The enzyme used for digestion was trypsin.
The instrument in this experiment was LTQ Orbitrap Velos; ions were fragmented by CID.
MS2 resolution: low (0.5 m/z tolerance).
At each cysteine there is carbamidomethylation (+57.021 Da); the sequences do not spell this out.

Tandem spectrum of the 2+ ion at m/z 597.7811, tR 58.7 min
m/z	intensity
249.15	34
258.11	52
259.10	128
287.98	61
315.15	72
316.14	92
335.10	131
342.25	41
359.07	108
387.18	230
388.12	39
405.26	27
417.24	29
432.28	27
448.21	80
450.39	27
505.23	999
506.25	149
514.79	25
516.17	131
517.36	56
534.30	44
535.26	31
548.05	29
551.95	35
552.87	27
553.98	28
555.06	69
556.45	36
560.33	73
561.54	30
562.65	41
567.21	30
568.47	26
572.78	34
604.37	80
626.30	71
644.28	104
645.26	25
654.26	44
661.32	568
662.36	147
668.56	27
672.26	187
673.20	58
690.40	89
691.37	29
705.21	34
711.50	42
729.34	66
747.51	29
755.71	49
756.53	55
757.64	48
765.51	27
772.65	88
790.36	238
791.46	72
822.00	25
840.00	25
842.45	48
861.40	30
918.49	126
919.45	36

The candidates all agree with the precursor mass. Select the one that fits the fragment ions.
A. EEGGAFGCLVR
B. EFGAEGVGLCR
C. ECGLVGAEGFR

It is B, EFGAEGVGLCR. b and y ion matches: 5 for A, 12 for B and 0 for C.

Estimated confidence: very high
Fragment assignments:
- 335.10: y2
- 448.21: y3
- 505.23: y4
- 604.37: y5
- 661.32: y6
- 790.36: y7
- 861.40: y8
- 918.49: y9
- 405.26: b4
- 534.30: b5
- 690.40: b7
- 644.28: y6-NH3
- 259.10: b2-H2O
- 316.14: b3-H2O
- 387.18: b4-H2O
- 516.17: b5-H2O
- 672.26: b7-H2O
- 729.34: b8-H2O
- 842.45: b9-H2O
- 249.15: a2
- 388.12: b4-H2O+i
- 506.25: y4+i
- 517.36: b5-H2O+i
- 645.26: y6-NH3+i
- 662.36: y6+i
- 673.20: b7-H2O+i
- 691.37: b7+i
- 791.46: y7+i
- 919.45: y9+i